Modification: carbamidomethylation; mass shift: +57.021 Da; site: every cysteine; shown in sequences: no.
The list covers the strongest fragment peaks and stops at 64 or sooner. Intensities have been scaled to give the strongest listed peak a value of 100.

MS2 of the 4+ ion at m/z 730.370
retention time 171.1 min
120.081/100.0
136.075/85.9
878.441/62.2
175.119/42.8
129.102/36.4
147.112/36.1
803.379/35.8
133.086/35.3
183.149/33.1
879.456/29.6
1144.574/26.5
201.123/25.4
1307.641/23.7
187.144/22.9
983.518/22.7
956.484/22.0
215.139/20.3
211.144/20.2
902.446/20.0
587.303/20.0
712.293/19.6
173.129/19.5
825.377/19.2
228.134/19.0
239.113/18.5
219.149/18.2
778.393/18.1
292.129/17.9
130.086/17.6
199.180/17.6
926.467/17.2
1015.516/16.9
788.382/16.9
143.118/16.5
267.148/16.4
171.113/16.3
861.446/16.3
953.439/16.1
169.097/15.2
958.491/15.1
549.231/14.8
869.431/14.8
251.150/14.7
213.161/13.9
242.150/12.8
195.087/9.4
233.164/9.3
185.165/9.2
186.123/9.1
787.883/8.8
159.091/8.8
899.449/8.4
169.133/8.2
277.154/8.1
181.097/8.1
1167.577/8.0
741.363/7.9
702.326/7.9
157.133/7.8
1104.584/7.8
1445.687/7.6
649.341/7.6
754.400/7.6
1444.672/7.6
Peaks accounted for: 120.08 immonium F; 136.08 immonium Y; 878.44 y15^2; 175.12 y1; 803.38 y7; 183.15 PL-28 internal; 1144.57 y10; 201.12 VT internal; 1307.64 y11; 187.14 LT-28 internal; 983.52 y17^2; 215.14 LT internal; 211.14 PL internal; 902.45 y8; 587.30 y5; 712.29 b5; 173.13 VT-28 internal; 825.38 b6; 239.11 TH internal; 292.13 b2; 926.47 y16-17^2; 1015.52 y9; 953.44 b7; 549.23 b4; 869.43 y15-18^2; 213.16 LV internal; 242.15 LQ internal; 195.09 GH internal; 185.17 LV-28 internal; 277.15 YL internal; 702.33 y6
Top hit: YQQQ(+0.98)YLQPLPLTHYELVTDAFGHR
How sure: tentative, 45%
Runners-up: YQQ(+0.98)QYLQPLPLTHYELVTDAFGHR (tentative, 40%); other (speculative, 15%)
The site of the modification is ambiguous.
From protein: RNA-binding protein 15 (RBM15, Q96T37); Location: 533-556

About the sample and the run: Biological source: Homo sapiens. The sample: run type: fraction series; strain: HEK293; material: cells; dose: 250 µg peptide; fraction: 06. The proteins underwent trypsin digestion. Fragmentation | HCD.